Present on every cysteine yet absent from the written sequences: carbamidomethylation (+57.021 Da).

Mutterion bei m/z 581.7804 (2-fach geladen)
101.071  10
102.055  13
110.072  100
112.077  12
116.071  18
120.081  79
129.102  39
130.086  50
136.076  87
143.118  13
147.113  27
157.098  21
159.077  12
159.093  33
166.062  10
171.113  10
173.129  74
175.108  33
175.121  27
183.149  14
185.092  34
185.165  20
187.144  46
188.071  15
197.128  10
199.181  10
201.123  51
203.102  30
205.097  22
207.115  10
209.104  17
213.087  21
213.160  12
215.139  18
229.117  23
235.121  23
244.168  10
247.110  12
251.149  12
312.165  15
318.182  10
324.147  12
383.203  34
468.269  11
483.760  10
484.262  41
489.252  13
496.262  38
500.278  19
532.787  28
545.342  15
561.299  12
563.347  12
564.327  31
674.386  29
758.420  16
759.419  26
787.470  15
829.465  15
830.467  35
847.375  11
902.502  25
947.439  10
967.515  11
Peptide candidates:
  TTLDYWHNL - possible
Peak labels: 383.203 is y3, 847.375 is y6, 203.102 is b2, 229.117 is y2-NH3, 185.092 is b2-H2O, 175.108 is a2, 110.072 is immonium H, 136.076 is immonium Y, 159.093 is immonium W

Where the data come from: The sample material stems from Saccharomyces cerevisiae. Sample conditions: material: affinity-purified protein complexes from cell lysate; medium: YPD rich medium; time: grown to OD600 1.0; extract: anti-FLAG or IgG bead affinity purification, on-bead trypsin digest. Enzymatic digestion was performed using trypsin. The measurements used Q Exactive HF as the mass spectrometer and HCD for fragmentation.